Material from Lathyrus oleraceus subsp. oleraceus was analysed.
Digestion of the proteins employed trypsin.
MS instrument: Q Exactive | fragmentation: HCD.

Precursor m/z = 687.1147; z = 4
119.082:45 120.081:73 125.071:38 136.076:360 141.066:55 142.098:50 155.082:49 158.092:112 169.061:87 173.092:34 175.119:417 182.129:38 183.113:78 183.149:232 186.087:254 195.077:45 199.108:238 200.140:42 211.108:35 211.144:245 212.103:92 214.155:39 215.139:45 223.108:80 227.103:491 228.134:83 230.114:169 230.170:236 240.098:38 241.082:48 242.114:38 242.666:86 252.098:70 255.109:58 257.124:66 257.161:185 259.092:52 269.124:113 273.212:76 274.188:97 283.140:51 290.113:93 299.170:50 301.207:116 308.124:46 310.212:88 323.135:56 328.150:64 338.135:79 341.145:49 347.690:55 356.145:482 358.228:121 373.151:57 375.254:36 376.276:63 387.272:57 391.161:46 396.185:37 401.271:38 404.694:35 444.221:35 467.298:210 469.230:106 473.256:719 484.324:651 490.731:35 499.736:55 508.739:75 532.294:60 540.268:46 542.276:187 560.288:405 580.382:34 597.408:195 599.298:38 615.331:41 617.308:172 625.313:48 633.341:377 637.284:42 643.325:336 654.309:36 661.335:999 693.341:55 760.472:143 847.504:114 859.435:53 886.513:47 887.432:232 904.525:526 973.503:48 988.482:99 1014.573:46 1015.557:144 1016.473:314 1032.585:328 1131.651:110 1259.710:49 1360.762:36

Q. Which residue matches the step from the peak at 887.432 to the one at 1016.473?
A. Delta = 129.041; match: glutamate (E) (residue mass 129.043).

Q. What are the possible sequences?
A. [TMT6plex]-AGDSTPEELANATQVQGSYLPIVR 0.99

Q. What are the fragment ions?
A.
| m/z | ion |
|---|---|
| 661.335 | b5 |
| 473.256 | b3 |
| 484.324 | y4 |
| 904.525 | y8 |
| 227.103 | int(PE) |
| 356.145 | int(PEE) |
| 175.119 | y1 |
| 560.288 | b4 |
| 633.341 | a5 |
| 136.076 | Y immonium |
| 643.325 | b5-H2O |
| 1032.585 | y9 |
| 1016.473 | b8 |
| 186.087 | int(AN) |
| 211.144 | int(LP) |
| 199.108 | int(TP) |
| 230.170 | cleaved tag |
| 887.432 | b7 |
| 183.149 | int(LP-CO) |
| 467.298 | y4-NH3 |
| 597.408 | y5 |
| 542.276 | b4-H2O |
| 257.161 | y2-NH3 |
| 230.114 | int(TQ) |
| 1015.557 | y9-NH3 |
| 760.472 | y6 |
| 358.228 | b2 |
| 301.207 | b1 |
| 847.504 | y7 |
| 158.092 | y1-NH3 |
| 1131.651 | y10 |
| 469.230 | int(PEEL) |
| 988.482 | a8 |
| 274.188 | y2 |
| 290.113 | int(GSY-H2O) |
| 212.103 | int(TQ-H2O) |
| 310.212 | int(PIV) |
| 242.666 | y4²⁺ |
| 228.134 | int(QV) |
| 338.135 | int(PEE-H2O) |
| 273.212 | a1 |
| 257.124 | int(ANA) |
| 328.150 | int(TPE) |
| 532.294 | a4 |
| 387.272 | y3 |
| 859.435 | a7 |
| 259.092 | int(EE) |
| 299.170 | int(LAN) |
| 155.082 | int(AT-H2O) |
| 1259.710 | y11 |
| 241.082 | int(EE-H2O) |
| 886.513 | y8-H2O |
| 308.124 | int(GSY) |
| 1014.573 | y9-H2O |
| 540.268 | int(PEELA) |
| 200.140 | int(QV-CO) |
| 654.309 | int(PEELAN) |
| 1360.762 | y12 |
| 580.382 | y5-NH3 |
| 173.092 | int(AT) |

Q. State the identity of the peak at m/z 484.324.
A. m/z 484.324 is identified as y4, representing the last 4 residues (PIVR), charge 1+.

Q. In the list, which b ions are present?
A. b1, b2, b3, b4, b5, b7 and b8.